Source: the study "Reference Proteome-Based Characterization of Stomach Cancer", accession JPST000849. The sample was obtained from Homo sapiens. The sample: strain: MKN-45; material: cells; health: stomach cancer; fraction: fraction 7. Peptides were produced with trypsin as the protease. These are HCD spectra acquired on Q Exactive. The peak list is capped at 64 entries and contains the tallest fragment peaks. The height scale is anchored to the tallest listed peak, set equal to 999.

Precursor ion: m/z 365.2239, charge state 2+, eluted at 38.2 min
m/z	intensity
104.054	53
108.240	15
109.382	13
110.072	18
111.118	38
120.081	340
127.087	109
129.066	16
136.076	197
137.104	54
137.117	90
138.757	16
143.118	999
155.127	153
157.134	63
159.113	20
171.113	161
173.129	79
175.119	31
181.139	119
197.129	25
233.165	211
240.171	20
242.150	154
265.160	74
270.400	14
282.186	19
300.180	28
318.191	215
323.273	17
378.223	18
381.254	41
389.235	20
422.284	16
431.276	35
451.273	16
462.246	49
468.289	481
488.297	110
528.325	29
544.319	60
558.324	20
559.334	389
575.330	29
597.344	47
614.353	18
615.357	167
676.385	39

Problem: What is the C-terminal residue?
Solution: It is lysine (K).

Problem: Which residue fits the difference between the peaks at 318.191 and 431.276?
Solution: The residue mass of leucine or isoleucine (L/I) is 113.084, which matches the gap of 113.085.

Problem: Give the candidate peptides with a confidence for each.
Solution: GIAGLYK[Label:13C(6)15N(2)]
Estimated probability: 0.99

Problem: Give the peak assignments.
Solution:
- 129.07: AG internal
- 136.08: imm. Y
- 137.12: y1-H2O
- 143.12: a2
- 155.13: y1
- 171.11: b2
- 242.15: b3
- 300.18: y2-H2O
- 318.19: y2
- 431.28: y3
- 488.30: y4
- 559.33: y5

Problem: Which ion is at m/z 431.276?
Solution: Peak m/z 431.276 -> y3: the last 3 residues (LYK), charge 1+.

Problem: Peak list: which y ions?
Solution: y1, y2, y3, y4 and y5.